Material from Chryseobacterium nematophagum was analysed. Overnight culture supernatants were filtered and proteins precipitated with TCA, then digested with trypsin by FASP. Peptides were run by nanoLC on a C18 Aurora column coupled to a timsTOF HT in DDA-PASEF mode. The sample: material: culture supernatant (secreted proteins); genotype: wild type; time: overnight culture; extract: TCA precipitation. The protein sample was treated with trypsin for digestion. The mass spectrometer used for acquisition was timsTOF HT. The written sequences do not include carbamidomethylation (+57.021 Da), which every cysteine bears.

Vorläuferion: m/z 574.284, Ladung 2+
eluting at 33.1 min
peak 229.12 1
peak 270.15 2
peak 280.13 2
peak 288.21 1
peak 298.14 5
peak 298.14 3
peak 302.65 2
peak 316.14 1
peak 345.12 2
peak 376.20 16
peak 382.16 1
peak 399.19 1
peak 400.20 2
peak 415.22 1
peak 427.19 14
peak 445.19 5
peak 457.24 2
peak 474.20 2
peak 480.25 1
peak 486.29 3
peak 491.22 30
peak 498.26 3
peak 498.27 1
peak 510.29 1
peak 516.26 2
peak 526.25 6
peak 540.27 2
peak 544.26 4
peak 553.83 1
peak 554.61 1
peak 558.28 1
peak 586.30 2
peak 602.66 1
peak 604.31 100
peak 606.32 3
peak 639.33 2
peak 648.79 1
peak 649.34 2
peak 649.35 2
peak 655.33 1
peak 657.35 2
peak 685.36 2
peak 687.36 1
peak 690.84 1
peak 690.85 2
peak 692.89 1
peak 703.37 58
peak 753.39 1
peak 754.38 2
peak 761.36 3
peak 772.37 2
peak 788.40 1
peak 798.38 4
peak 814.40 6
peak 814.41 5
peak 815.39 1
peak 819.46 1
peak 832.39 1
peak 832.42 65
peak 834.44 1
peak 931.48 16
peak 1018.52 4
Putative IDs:
* ESVEVIDGSGR 99%
Modified residues: none; Intensity explained: 83%; Bond coverage: 7 of 10; Organism: Chryseobacterium nematophagum; Specificity: one end was not made by the enzyme; Residues the ladder does not order: G8-R11
Peak identities: 604.31 [y6]; 832.42 [y8]; 703.37 [y7]; 491.22 [y5]; 931.48 [y9]; 376.20 [y4]; 427.19 [b4-18]; 526.25 [b5-18]; 298.14 [b3-18]; 814.41 [y8-18]; 445.19 [b4]; 1018.52 [y10]; 544.26 [b5]; 474.20 [y5-17]; 657.35 [b6]; 772.37 [b7]; 457.24 [y9-18^2+]; 685.36 [y7-18]; 586.30 [y6-18]; 302.65 [y6^2+]; 415.22 [int SVEV]; 815.39 [y8-17]